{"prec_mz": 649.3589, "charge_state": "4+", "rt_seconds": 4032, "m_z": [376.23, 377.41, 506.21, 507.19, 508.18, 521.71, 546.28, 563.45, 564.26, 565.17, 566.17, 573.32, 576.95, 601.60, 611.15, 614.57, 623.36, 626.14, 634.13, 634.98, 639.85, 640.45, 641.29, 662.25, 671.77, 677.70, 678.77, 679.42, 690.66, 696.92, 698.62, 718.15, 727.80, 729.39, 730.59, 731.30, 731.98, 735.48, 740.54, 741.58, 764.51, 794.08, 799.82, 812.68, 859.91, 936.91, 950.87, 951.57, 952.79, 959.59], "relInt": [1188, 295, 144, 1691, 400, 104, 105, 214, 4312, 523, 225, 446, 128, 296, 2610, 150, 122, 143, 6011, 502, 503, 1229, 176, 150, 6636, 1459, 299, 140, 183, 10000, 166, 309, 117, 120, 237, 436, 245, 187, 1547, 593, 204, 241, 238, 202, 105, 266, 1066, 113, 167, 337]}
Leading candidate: [TMT6plex]-GTVIHEVHVQMQELSLGMK[TMT6plex]
Assignment confidence: firm
Close rivals: none found
Modifications: a TMT 6/10/11-plex tag on the N-terminus and a TMT 6/10/11-plex tag on K19
Formula: C108[13C]8H194N28[15N]2O32S2
Theoretical neutral mass: 2593.4126 Da
Error: -2.3 ppm
Intensity explained: 57%
Backbone bonds with an ion: 6 of 18
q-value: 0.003
Protein: Transcription factor E4F1 (E4F1, Q66K89)
Residues: 329-347
Measured neutral mass: 2593.406 Da
Interpreted peaks: 376.23 (y1), 377.41 (y1 13C), 507.19 (y2), 508.18 (y2 13C), 564.26 (y3), 565.17 (y3 13C), 601.60 (b9++), 611.15 (b14+++), 640.45 (b15+++), 677.70 (b16+++ or y4), 696.92 (b17+++), 740.54 (b18+++), 764.51 (y5), 950.87 (b15-H2O++ or b15-NH3++), 959.59 (b15++)

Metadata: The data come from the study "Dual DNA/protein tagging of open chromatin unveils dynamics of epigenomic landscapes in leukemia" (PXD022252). This sample is of Homo sapiens origin. Recorded for this sample: material: nuclear lysate; extract: streptavidin enrichment of biotin-tagged chromatin proteins. The peptides result from digestion with trypsin. Data were collected with CID fragmentation on LTQ Orbitrap. Fragment tolerance: 0.5 m/z.